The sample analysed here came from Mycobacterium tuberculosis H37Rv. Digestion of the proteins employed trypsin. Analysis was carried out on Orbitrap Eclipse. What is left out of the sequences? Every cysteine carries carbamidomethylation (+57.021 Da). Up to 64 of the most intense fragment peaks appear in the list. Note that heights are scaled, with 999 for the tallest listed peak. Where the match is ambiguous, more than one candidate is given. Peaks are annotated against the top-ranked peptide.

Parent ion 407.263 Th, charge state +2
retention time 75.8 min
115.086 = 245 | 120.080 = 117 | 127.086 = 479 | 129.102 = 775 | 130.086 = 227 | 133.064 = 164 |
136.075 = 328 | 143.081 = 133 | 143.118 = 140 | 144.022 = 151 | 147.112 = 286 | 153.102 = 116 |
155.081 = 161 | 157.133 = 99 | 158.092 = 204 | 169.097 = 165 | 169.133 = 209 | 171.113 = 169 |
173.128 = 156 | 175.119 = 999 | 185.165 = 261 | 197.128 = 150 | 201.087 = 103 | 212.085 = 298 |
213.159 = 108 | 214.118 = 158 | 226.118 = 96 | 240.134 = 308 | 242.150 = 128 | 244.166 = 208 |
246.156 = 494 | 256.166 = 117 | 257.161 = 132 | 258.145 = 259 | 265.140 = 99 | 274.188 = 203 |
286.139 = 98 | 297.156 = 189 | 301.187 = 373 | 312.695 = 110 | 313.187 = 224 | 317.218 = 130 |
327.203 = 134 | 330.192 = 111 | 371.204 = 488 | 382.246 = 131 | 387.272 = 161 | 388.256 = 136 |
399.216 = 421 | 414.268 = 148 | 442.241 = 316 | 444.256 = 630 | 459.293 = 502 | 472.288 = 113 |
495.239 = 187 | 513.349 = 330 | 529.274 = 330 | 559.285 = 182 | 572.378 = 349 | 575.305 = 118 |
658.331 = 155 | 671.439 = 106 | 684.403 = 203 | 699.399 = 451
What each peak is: 147.11 (y1 +K); 317.22 (y3 +AV); 388.26 (y4 +A); 459.29 (y5 +A); 572.38 (y6 +I); 671.44 (y7 +V); 143.08 (b2 +AA); 242.15 (b3 +V); 129.10 (y1-H2O); 130.09 (y1-NH3); 115.09 (a2)
Call: AAVIAAAVK
Confidence: 0.90
Monoisotopic mass: 812.5120 Da | Intensity explained: 20% | Backbone bonds with an ion: 6 of 8 | Source protein: Probable aldehyde dehydrogenase (Rv0223c, I6X8S7) | Position in protein: 73-81 | Neutral mass: 812.511 Da | Residues the ladder does not order: A7-V8
Likely interfering peptide: RVDAPTR [z=2] - 175.12 (y1); 371.20 (b3); 442.24 (b4); 444.26 (y4); 559.29 (y5)